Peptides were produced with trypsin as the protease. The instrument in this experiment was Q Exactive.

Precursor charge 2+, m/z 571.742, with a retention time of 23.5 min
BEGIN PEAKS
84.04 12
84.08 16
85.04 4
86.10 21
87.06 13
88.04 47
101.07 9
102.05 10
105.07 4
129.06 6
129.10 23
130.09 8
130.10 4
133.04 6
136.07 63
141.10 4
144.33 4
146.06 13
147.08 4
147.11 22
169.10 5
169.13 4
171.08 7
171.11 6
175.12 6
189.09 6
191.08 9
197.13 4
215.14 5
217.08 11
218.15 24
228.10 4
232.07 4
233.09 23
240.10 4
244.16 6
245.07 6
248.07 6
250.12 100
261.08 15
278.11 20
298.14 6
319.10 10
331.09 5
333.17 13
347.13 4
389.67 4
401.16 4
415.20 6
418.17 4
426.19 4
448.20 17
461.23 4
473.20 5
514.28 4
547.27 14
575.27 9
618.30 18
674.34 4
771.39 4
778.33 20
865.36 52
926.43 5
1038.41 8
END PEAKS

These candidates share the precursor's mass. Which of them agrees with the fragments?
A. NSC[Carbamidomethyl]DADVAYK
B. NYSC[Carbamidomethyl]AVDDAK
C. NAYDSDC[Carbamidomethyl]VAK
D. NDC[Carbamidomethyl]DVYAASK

B: NYSC[Carbamidomethyl]AVDDAK. The number of matched b and y ions is 1 for A, 10 for B, 2 for C and 1 for D.

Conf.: 0.99
Assignments: immonium K-NH3 = 84.08, a1 = 87.06, immonium D = 88.04, y1-H2O = 129.10, y1-NH3 = 130.09, immonium C(cam) = 133.04, immonium Y = 136.07, y1 = 147.11, internal-AV = 171.11, y2 = 218.15, internal-C[Carbamidomethyl]A = 232.07, internal-SC[Carbamidomethyl] = 248.07, a2 = 250.12, b2-NH3 = 261.08, b2 = 278.11, internal-SC[Carbamidomethyl]A = 319.10, y3 = 333.17, b3-H2O = 347.13, y7++ = 389.67, internal-AVDD = 401.16, internal-SC[Carbamidomethyl]AV = 418.17, y4 = 448.20, y5 = 547.27, y6 = 618.30, y7 = 778.33, y8 = 865.36